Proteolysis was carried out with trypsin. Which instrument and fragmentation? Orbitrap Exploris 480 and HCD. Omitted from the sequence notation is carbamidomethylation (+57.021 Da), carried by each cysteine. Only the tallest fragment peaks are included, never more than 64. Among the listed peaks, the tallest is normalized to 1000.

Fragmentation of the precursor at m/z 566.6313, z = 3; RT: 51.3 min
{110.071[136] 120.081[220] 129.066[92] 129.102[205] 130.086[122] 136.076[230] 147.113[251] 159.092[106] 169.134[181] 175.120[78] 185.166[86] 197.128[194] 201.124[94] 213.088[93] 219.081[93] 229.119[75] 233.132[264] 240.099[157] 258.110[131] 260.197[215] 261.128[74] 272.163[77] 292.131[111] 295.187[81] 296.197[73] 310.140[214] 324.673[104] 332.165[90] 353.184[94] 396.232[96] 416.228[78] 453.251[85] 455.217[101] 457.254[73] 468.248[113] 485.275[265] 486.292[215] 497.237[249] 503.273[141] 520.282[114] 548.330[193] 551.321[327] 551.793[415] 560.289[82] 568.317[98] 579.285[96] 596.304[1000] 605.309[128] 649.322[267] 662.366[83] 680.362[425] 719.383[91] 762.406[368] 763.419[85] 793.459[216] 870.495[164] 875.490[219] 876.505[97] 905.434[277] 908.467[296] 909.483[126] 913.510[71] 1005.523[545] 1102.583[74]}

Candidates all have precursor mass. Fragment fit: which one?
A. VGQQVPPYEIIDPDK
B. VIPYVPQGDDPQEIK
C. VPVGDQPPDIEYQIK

C
Matching the b and y ions to the spectrum gives 1 for A, 2 for B and 15 for C.

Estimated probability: 0.99
Annotation:
  147.113 y1
  260.197 y2
  551.321 y4
  680.362 y5
  793.459 y6
  908.467 y7
  1005.523 y8
  503.273 y8++
  1102.583 y9
  551.793 y9++
  197.128 b2
  296.197 b3
  468.248 b5
  596.304 b6
  905.434 b9
  129.102 y1-H2O
  130.086 y1-NH3
  332.165 y5-NH3++
  579.285 b6-NH3
  169.134 a2
  201.124 internal DI-CO
  213.088 internal PD
  229.119 internal DI
  292.131 internal YQ
  310.140 internal PPD
  455.217 internal PDIE
  497.237 internal PVGDQ
  136.076 imm Y